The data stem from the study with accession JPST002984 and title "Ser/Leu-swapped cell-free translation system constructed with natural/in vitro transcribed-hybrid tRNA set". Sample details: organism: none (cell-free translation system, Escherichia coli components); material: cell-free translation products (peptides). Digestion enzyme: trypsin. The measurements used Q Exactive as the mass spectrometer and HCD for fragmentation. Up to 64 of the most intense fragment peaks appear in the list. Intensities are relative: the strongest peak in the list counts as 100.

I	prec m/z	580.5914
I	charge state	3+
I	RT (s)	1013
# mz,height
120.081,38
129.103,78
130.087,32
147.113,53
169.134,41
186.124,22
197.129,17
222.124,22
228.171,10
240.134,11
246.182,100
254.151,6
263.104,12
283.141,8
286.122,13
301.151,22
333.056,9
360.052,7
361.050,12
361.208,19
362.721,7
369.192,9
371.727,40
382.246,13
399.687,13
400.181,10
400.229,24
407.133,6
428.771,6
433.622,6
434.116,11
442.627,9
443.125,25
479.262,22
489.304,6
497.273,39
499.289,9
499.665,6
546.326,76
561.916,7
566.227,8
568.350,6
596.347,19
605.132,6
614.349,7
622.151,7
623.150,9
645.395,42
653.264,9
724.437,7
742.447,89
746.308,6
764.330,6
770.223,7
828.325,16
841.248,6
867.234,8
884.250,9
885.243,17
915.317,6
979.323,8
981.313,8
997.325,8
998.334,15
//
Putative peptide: [Formyl]-M[Oxidation]KFDFDYFDSPVGK, 0.40
Peaks accounted for: 129.103 -> y1-H2O | 147.113 -> y1 | 120.081 -> imm F | 130.087 -> y1-NH3 | 186.124 -> y2-H2O | 828.325 -> b6 | 286.122 -> b2-H2O | 382.246 -> y4-H2O | 240.134 -> b2-CH4SO | 566.227 -> b4 | 764.330 -> b6-CH4SO